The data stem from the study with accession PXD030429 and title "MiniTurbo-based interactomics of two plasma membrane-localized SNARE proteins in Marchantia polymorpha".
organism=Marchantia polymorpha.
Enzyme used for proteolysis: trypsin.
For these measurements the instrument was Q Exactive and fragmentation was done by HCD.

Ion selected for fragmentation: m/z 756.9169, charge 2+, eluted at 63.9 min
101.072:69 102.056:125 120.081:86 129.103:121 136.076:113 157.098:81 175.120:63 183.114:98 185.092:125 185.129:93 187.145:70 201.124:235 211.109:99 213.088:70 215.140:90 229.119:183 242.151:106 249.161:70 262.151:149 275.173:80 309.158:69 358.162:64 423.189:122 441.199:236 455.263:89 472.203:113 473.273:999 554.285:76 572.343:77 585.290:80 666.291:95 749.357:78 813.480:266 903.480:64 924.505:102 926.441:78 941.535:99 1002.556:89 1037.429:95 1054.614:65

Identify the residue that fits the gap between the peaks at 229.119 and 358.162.
The observed gap, 129.043, agrees with the residue mass of glutamate (E), 129.043.

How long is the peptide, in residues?
14 residues in total.

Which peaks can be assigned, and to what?
275.17 y2 +QK, 473.27 y4 +PT, 572.34 y5 +V, 813.48 y8 +GAL, 941.54 y9 +Q, 1054.61 y10 +L, 229.12 b2 +EV, 358.16 b3 +E, 129.10 y1-H2O, 455.26 y4-H2O, 924.51 y9-NH3, 211.11 b2-H2O, 441.20 b4-H2O, 554.29 b5-H2O, 102.06 a1, 201.12 a2, 185.13 AL internal, 187.15 TL-CO internal, 215.14 TL internal, 242.15 LQ internal, 101.07 Q immonium

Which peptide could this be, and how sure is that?
EVETLQGALVPTQK
Estimated confidence: 99%
Other possibilities: n/a
Probably co-isolated: SPTGEIIFGGETM(ox)R (2+), giving 175.12 y1, 185.09 b2, 472.20 b5, 585.29 b6, 666.29 y6, 926.44 y8